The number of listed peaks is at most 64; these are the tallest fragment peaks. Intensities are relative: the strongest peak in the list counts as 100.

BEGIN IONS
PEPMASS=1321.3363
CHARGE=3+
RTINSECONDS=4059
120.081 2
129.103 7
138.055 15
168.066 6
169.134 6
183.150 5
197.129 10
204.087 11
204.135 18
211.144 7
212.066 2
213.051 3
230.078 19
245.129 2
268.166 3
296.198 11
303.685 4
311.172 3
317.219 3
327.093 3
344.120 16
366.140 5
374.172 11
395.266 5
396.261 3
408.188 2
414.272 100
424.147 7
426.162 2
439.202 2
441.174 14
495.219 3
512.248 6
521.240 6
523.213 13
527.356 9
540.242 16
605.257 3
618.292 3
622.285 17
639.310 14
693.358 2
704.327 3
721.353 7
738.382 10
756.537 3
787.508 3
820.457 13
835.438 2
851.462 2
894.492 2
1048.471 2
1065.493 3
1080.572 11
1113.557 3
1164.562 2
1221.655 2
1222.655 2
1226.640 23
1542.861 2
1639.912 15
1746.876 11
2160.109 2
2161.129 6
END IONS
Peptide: DNNPVVVLENELM(ox)YGVPFEFPPEAQSKDFLIPIGK, probability 90%
Modifications: oxidation on M13; Calculated mass: 3960.9859 Da; Precursor error: +0.3 ppm; Explained intensity: 77%; Cleavages seen: 15 of 34; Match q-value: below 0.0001; Protein match: Pyruvate dehydrogenase E1 component subunit beta, mitochondrial (PDHB, P11177); Position in protein: 193-227; Precursor neutral mass: 3960.987 Da; Order not fixed by the main ion series: D1-N2, E9-V16, P17-F20, P22-D28, F29-L30, G34-K35
Peak assignments:
* 204.135 = y2
* 317.219 = y3
* 414.272 = y4
* 527.356 = y5
* 787.508 = y7
* 1542.861 = y14
* 1639.912 = y15
* 820.457 = y15 2+
* 1080.572 = y19 2+
* 230.078 = b2
* 344.120 = b3
* 441.174 = b4
* 540.242 = b5
* 639.310 = b6
* 738.382 = b7
* 851.462 = b8
* 129.103 = y1-H2O
* 396.261 = y4-H2O
* 212.066 = b2-H2O
* 213.051 = b2-NH3
* 327.093 = b3-NH3
* 424.147 = b4-NH3
* 523.213 = b5-NH3
* 622.285 = b6-NH3
* 721.353 = b7-NH3
* 512.248 = a5
* 169.134 = int PV-CO
* 183.150 = int IP-CO
* 197.129 = int PV
* 211.144 = int IP
* 245.129 = int PF
* 268.166 = int PIG
* 296.198 = int PVV
* 311.172 = int NPV
* 374.172 = int PFE
* 395.266 = int PVVV
* 521.240 = int PFEF
* 618.292 = int PFEFP
* 120.081 = immonium F

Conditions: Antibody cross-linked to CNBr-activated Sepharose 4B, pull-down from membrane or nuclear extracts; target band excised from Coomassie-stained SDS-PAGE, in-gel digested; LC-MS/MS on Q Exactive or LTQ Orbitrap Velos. Conditions of this sample: material: SDS-PAGE gel band of immunoprecipitate; treatment: immunoprecipitation with monoclonal antibody; extract: antibody pull-down, in-gel digest. Protein cleavage by trypsin. Fragmentation method: HCD.